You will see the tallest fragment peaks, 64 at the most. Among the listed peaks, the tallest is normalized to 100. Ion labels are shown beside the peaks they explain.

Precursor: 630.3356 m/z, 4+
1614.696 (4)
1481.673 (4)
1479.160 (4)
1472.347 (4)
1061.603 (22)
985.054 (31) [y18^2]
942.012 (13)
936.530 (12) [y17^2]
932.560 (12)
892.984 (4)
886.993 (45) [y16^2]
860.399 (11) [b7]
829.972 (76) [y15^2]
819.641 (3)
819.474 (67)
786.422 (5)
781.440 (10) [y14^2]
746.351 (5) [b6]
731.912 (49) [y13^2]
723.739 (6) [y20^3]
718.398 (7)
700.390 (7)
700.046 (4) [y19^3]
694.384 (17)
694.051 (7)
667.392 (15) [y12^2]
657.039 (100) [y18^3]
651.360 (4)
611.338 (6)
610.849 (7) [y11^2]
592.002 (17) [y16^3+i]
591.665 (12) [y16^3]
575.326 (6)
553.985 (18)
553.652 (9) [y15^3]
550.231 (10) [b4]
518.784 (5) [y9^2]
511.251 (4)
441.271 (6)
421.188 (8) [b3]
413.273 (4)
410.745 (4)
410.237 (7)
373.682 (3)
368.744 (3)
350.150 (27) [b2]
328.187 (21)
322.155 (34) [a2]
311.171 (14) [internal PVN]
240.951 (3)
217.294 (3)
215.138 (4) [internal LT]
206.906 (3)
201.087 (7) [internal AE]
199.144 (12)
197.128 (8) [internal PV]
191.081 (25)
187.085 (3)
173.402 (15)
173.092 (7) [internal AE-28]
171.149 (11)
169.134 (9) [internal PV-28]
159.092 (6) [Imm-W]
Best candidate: YWAEPVNPVELALHRPAELTGR
Confidence in the match: 0.99
Mods: none
Molecular formula: C115H176N32O32
Error: +0.2 ppm
Backbone bonds with an ion: 11 of 21
Protein match: Uncharacterized protein (FEAC_06070, A0A0D8FWZ2)
Neutral mass: 2517.313 Da
Residues the ladder does not order: Y1-W2, A12-L13, H14-R22
Probable co-eluting peptide: VVELPSTFVLR (2+), giving b2 199.144, b3 328.187, b4 441.271, y7 819.474, y8 932.560, y9 1061.603

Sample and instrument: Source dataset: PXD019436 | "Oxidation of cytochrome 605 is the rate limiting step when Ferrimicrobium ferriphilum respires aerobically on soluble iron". Organism(s): Ferrimicrobium acidiphilum DSM 19497. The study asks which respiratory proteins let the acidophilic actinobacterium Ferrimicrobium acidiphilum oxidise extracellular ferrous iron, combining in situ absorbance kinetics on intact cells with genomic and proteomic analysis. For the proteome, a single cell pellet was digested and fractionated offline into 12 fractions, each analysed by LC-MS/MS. Sample details: run type: fraction series; strain: DSM 19497; material: cells; fraction: basic reverse phase fraction 02. Peptides were generated by digestion with trypsin. The peptide ions were fragmented by HCD; the mass spectrometer was Orbitrap Fusion.